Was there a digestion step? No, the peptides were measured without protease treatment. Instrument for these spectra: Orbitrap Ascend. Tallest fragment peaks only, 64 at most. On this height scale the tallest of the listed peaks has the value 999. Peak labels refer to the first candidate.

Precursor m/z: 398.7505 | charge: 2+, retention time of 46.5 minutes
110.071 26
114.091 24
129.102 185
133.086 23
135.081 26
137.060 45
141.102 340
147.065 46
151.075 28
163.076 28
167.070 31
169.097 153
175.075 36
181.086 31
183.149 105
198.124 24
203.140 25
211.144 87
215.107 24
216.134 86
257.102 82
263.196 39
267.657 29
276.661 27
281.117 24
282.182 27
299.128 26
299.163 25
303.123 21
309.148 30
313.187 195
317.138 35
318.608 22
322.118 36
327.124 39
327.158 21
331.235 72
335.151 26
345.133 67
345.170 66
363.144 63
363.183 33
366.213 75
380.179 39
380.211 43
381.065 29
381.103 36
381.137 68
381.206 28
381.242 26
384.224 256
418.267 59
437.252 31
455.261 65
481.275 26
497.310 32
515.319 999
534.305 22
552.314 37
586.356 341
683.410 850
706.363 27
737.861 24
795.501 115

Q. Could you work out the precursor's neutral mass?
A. The neutral mass is 795.486 Da, from (m/z − 1.00728) × 2.

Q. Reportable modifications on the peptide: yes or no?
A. None to report.

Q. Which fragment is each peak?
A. y2 at 203.140 | y3 at 331.235 | y4 at 418.267 | y5 at 515.319 | y6 at 586.356 | y7 at 683.410 | b2 at 211.144 | b3 at 282.182 | y1-H2O at 114.091 | y5-H2O at 497.310 | a2 at 183.149 | int. PA-CO at 141.102 | int. PA at 169.097 | int. SK-H2O at 198.124 | int. SK at 216.134 | int. PSK at 313.187 | int. APSK at 384.224 | int. PAPSK at 481.275 | int. PAPSKA at 552.314

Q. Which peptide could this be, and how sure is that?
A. {"LPAPSKAL": 0.98}

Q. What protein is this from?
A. AF4/FMR2 family member 1 (AFF1, P51825), residues 676 to 683.

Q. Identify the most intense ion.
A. That's y5 at m/z 515.319, in other words the last 5 residues (PSKAL), charge 1+.

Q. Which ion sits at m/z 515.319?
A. m/z 515.319 corresponds to y5, i.e. the last 5 residues (PSKAL), charge 1+.